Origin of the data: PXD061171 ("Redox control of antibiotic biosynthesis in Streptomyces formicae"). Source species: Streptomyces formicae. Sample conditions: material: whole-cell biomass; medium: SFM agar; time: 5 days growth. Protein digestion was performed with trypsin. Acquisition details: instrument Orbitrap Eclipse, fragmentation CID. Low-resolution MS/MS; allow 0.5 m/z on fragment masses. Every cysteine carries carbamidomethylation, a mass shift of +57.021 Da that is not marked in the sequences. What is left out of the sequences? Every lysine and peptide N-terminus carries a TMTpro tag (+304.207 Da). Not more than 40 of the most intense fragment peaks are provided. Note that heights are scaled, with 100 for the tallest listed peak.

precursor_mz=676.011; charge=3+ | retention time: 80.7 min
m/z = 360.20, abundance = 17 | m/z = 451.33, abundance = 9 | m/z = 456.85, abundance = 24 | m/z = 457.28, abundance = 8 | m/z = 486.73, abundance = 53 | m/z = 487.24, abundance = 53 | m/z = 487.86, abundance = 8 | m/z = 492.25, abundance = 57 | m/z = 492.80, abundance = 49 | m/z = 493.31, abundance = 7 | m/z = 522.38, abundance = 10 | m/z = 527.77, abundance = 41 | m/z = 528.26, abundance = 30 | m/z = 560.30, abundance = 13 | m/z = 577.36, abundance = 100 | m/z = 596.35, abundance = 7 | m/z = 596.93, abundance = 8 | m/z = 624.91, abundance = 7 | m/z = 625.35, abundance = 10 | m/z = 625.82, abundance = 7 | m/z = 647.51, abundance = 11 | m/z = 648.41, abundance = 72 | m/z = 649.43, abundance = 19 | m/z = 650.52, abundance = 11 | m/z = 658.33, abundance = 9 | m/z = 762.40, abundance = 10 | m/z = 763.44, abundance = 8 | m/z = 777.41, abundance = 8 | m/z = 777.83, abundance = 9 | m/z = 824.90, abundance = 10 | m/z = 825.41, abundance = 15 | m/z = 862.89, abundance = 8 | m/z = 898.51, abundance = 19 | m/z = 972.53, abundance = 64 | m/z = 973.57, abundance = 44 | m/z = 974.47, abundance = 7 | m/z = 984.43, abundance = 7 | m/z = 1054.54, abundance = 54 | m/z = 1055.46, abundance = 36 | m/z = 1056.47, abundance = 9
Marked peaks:
y4	360.20
y6 +SL	560.30
y8 +SD	762.40
y10 +PL	972.53
y10^2+	487.24
y11^2+ +A	522.38
b4^2+	456.85
b5^2+ +A	492.25
b6 +A	1054.54
b6^2+	527.77
b11^2+	777.83
b13^2+ +LG	862.89
y7-NH3	658.33
b12-H2O^2+	824.90
y10 13C	973.57
b6 13C	1055.46
Call: WYEEAAPLSDSLGAGR
Confidence in the match: strong
Monoisotopic mass: 2025.0128 Da
Bonds covered: 8 of 15
Source protein: Xylose isomerase-like TIM barrel domain-containing protein (KY5_2900, A0A291Q8N4)
Protein positions: 240-255